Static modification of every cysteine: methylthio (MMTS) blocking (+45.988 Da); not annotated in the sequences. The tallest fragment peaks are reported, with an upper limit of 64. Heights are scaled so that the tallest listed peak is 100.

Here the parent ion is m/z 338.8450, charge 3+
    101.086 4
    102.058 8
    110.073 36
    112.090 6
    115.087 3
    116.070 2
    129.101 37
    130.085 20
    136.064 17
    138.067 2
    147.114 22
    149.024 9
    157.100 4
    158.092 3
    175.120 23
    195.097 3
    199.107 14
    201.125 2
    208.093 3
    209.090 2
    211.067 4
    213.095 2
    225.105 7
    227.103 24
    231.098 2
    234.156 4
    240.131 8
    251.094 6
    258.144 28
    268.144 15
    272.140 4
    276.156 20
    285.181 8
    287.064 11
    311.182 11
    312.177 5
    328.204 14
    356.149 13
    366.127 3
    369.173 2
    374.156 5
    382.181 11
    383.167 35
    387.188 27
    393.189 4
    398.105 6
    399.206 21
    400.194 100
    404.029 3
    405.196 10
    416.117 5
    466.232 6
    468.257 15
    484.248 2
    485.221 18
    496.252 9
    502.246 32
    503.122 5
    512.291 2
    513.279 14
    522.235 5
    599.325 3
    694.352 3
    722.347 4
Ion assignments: 129.10 (y1-H2O), 130.09 (y1-NH3), 147.11 (y1), 199.11 (int. PE-CO), 227.10 (int. PE), 258.14 (y2-H2O), 268.14 (b2-NH3), 276.16 (y2), 382.18 (b3-H2O), 383.17 (b3-NH3), 387.19 (y3-H2O), 400.19 (b3), 405.20 (y3), 484.25 (y4-H2O), 485.22 (y4-NH3), 496.25 (b4-NH3), 502.25 (y4), 513.28 (b4), 722.35 (b6-NH3)
Suggested sequence: QRDIPEEK
Conf.: 99%
Modified residues: none
Calculated monoisotopic mass: 1013.5142 Da
Matched intensity: 58%
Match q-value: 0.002
Residues whose order the peaks leave open: Q1-D3

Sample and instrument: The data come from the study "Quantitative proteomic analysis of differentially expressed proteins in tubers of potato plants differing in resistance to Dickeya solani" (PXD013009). Organism of origin: Solanum tuberosum. The sample: material: tuber tissue. Digestion was done with trypsin. Instrument for these spectra: Q Exactive.